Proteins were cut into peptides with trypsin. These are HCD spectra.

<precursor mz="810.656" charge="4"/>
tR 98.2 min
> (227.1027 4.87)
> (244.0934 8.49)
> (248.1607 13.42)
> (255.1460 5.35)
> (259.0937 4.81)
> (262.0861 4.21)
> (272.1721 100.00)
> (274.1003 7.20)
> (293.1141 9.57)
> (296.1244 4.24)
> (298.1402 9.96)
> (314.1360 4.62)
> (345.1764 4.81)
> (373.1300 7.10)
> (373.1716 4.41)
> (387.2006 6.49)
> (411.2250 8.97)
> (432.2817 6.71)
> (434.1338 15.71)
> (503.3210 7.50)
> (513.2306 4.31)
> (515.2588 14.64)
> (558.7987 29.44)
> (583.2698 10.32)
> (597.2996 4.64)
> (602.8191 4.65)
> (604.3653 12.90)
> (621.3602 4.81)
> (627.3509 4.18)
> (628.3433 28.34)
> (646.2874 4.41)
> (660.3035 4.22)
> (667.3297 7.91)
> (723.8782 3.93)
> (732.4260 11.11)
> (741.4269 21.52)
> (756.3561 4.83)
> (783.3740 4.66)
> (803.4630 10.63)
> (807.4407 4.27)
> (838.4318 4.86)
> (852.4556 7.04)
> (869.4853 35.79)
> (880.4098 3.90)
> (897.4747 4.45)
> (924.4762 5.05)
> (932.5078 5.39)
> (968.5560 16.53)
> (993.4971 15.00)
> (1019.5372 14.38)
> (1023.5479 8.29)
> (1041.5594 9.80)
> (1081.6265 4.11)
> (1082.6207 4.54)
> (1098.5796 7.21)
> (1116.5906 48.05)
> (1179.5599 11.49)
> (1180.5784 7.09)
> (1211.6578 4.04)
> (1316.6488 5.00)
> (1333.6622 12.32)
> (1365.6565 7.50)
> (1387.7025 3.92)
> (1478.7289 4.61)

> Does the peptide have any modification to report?
Yes, specifically carbamidomethylation on C15.

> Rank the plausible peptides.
{"GGEEPLPEAIWWLLC(+57.02)TGDVPSEAQTAAITK": "99%"}

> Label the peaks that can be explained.
b3+ (244.0934); y2+ (248.1607); int(PSE-H2O) (296.1244); int(PEA) (298.1402); int(PSE) (314.1360); b4+ (373.1300); int(TGDV) (373.1716); int(LPEA) (411.2250); y4+ (432.2817); int(C(+57.02)TGD) (434.1338); y5+ (503.3210); int(PSEAQ) (513.2306); y11++ (558.7987); b6+ (583.2698); int(PEAIW) (597.2996); y6+ (604.3653); int(PLPEAI) (621.3602); y7+ (732.4260); y8+ (803.4630); b9+ (880.4098); y9+ (932.5078); b10+ (993.4971); y10+ (1019.5372); y11-H2O+ (1098.5796); y11+ (1116.5906); b11+ (1179.5599); b12+ (1365.6565); y14+ (1387.7025); b13+ (1478.7289)